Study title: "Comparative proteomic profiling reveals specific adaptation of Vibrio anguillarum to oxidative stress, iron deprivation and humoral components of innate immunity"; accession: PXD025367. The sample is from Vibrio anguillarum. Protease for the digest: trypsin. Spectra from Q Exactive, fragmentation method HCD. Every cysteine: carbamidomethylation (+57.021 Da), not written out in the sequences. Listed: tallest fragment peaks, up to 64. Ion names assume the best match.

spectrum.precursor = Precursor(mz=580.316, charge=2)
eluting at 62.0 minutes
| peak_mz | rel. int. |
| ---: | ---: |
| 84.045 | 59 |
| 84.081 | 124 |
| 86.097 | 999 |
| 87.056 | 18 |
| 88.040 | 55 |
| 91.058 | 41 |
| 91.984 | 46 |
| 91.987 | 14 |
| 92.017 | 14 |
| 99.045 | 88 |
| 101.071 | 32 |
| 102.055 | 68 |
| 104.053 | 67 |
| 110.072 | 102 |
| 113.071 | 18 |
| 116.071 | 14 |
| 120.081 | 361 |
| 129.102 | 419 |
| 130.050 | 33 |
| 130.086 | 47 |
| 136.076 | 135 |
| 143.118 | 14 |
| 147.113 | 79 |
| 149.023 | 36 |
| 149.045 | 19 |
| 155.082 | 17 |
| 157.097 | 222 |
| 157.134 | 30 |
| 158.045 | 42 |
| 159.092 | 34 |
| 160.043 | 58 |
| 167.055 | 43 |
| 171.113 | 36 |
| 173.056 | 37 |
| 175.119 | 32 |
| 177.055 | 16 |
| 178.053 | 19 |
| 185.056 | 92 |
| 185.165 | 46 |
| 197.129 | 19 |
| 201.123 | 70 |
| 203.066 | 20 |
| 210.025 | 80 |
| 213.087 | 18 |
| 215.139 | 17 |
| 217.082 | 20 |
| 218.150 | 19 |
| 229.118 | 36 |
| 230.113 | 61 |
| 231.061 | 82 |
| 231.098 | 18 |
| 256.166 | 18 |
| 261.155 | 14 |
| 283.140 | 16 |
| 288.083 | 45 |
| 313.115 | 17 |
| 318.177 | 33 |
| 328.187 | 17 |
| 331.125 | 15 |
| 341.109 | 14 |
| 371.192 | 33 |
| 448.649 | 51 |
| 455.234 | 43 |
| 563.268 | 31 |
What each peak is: 84.045 = imm. E-H2O, 84.081 = imm. K-NH3, 86.097 = imm. L/I, 88.040 = imm. D, 102.055 = imm. E, 129.102 = a_1, 130.086 = y_1-NH3, 147.113 = y_1, 157.097 = b_1, 197.129 = LT-H2O internal, 201.123 = y_2-NH3, 213.087 = TE-H2O internal, 215.139 = LT internal, 218.150 = y_2, 229.118 = DL internal, 231.098 = TE internal, 256.166 = b_2, 328.187 = VDL internal, 371.192 = b_3, 563.268 = y_5
Rank 1: (+43.01)-IVDLLTEDAK
ID confidence: uncertain, 40%
Runners-up: none of these, uncertain, 60%